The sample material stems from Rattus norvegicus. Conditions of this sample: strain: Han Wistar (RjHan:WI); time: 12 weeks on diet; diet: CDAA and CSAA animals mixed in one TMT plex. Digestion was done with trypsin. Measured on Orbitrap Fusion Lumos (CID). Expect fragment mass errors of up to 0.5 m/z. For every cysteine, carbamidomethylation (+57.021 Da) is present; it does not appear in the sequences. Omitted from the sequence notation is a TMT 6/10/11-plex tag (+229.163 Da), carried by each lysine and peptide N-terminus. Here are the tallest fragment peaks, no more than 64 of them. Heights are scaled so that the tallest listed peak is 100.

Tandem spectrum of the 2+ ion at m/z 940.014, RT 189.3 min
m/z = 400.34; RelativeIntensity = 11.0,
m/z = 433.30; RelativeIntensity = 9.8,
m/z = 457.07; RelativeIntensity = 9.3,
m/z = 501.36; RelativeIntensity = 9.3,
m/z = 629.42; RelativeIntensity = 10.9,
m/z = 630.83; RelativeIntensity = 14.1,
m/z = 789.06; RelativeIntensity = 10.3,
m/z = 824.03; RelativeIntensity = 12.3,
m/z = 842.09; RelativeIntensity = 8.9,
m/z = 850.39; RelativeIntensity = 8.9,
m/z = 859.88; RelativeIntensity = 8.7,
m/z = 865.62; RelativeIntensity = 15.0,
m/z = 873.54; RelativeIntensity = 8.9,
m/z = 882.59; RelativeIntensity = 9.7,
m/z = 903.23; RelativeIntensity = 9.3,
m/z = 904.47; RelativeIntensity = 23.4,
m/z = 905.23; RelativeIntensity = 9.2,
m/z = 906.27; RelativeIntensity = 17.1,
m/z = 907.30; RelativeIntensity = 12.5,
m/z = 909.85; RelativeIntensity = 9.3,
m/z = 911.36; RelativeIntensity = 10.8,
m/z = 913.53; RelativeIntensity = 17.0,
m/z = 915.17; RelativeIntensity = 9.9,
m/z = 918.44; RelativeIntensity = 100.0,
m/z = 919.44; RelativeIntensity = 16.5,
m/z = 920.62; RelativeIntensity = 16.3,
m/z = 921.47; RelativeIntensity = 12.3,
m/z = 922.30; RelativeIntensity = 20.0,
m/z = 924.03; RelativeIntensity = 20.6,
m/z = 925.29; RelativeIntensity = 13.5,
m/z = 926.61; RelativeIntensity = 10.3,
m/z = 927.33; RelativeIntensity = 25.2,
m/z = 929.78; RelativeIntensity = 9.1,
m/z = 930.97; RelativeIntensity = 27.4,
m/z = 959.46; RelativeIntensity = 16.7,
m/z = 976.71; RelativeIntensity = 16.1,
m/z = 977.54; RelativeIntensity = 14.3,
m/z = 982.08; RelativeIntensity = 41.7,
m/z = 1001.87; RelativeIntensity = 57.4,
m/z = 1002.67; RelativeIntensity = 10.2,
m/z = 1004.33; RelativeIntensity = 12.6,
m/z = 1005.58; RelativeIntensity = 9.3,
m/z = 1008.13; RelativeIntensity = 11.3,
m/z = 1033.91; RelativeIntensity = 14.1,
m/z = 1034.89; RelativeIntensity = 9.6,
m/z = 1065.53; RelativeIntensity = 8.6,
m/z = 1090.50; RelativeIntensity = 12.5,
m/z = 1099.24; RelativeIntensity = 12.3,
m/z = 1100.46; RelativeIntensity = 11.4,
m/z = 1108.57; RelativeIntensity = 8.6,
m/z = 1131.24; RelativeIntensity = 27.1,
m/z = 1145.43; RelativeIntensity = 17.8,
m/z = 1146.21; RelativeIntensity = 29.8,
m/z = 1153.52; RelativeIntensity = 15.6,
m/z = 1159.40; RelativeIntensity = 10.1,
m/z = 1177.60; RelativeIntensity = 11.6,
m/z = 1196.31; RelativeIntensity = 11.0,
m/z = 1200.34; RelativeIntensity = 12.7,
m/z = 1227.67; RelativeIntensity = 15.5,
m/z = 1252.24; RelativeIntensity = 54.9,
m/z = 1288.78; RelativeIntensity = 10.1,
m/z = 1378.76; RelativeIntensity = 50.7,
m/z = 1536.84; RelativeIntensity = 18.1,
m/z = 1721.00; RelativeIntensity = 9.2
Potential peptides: {"LGTPQSNYLGMLVTR": "probable"}
Mods: only the fixed ones
Elemental formula: C80[13C]4H140N21[15N]O24S
Theoretical neutral mass: 1878.0236 Da
Explained intensity: 15%
Bond coverage: 6 of 14
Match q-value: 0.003
Protein: Peroxisomal acyl-coenzyme A oxidase 2 (Acox2, P97562)
Measured neutral mass: 1878.013 Da
Fragment assignments: [(1378.76, "y12"), (930.97, "p-H2O++"), (927.33, "b7"), (1536.84, "y14"), (1153.52, "y10"), (1090.50, "b8"), (400.34, "b2"), (501.36, "b3")]